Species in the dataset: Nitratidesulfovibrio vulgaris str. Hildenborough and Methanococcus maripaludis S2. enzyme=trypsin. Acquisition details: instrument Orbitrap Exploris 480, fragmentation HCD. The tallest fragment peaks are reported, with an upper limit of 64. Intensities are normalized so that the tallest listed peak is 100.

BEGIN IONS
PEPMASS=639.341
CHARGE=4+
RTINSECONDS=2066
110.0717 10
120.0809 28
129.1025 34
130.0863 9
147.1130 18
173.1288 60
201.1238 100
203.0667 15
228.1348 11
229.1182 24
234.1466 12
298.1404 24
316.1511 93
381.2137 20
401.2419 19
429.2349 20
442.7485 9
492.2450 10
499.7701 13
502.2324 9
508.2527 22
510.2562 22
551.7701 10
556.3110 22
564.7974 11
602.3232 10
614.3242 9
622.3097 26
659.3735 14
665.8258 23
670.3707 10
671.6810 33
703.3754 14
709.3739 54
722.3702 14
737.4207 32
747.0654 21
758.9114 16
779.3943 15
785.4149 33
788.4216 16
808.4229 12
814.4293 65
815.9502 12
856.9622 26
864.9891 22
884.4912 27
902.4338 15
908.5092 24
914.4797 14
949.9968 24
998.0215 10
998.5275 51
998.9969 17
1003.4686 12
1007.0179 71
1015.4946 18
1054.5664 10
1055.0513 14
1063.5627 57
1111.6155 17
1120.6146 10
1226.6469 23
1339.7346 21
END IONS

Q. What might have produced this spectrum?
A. {"ISDILNADHHVIDINFVKEFSK": "very strong, 99%"}

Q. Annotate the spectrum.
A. immonium H = 110.0717, immonium F = 120.0809, y1-H2O+ = 129.1025, y1-NH3+ = 130.0863, y1+ = 147.1130, a2+ = 173.1288, b2+ = 201.1238, int. SD = 203.0667, int. LN = 228.1348, int. DI = 229.1182, y2+ = 234.1466, b3-H2O+ = 298.1404, b3+ = 316.1511, y3+ = 381.2137, a4+ = 401.2419, b4+ = 429.2349, y7++ = 442.7485, y4-H2O+ = 492.2450, y8++ = 499.7701, y4+ = 510.2562, y9++ = 556.3110, y11++ = 670.3707, y17+++ = 671.6810, y18+++ = 709.3739, b13++ = 722.3702, y6+ = 737.4207, y19+++ = 747.0654, y20+++ = 785.4149, y13++ = 788.4216, y21+++ = 814.4293, y14++ = 856.9622, y7+ = 884.4912, y15++ = 914.4797, y16++ = 949.9968, y17-H2O++ = 998.0215, y8+ = 998.5275, y17++ = 1007.0179, y18-H2O++ = 1054.5664, y18-NH3++ = 1055.0513, y18++ = 1063.5627, y9+ = 1111.6155, y10+ = 1226.6469, y11+ = 1339.7346

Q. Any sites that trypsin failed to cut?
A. The sequence shows 1: after K18.

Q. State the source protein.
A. 7-cyano-7-deazaguanine synthase (queC, Q6M0P3, Methanococcus maripaludis), residues 49 to 70.

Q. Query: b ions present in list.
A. b2, b3, b4 and b13.